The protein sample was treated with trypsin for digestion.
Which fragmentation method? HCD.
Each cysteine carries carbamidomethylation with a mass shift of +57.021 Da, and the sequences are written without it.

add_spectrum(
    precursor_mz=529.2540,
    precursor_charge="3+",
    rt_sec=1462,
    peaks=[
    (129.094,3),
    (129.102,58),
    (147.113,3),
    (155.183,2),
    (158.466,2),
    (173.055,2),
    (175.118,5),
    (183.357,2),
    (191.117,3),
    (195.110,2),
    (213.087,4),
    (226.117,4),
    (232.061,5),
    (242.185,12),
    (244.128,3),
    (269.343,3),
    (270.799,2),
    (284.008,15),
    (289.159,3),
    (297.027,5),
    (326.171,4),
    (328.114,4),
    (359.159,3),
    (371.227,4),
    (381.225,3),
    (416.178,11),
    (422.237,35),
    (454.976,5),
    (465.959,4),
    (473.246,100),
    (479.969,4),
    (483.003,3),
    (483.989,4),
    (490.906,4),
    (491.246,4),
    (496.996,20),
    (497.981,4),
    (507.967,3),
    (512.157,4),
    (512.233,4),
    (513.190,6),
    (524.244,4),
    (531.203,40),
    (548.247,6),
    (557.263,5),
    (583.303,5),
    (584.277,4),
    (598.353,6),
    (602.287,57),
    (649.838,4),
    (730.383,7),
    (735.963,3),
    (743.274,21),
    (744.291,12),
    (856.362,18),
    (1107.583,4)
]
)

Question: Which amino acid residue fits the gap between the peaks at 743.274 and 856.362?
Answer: Gap: 113.088 | Match: leucine or isoleucine (L/I) | Residue mass: 113.084

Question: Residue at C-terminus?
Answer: Arginine [R].

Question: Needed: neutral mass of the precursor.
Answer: Neutral mass = 3 × (m/z − 1.00728) = 1584.740 Da.

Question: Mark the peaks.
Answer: 175.118: y1 +R, 289.159: y2 +N, 473.246: y4 +PS, 602.287: y5 +E, 730.383: y6 +K, 422.237: y7++ +L, 649.838: y11++, 173.055: b2 +N(+0.98)G, 416.178: b4 +DK, 531.203: b5 +D, 743.274: b7 +PD, 856.362: b8 +L, 557.263: b10++ +KE, 584.277: y5-H2O, 513.190: b5-H2O, 548.247: b10-H2O++, 213.087: internal DP, 242.185: internal LK, 244.128: internal DK, 326.171: internal PDL, 328.114: internal DPD, 371.227: internal LKE, 583.303: internal PDLKE

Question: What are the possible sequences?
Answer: N(+0.98)GDKDPDLKEPSNR - confident

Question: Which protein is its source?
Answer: AT-rich interactive domain-containing protein 4B (ARID4B, Q4LE39), residues 1197 to 1210.

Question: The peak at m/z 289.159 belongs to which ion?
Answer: Assignment for m/z 289.159: y2, i.e. the last 2 residues (NR), charge 1+.

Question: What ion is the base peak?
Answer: At m/z 473.246 the ion is y4, which denotes the last 4 residues (PSNR), charge 1+.

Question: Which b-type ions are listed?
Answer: b2, b4, b5, b7, b8 and b10.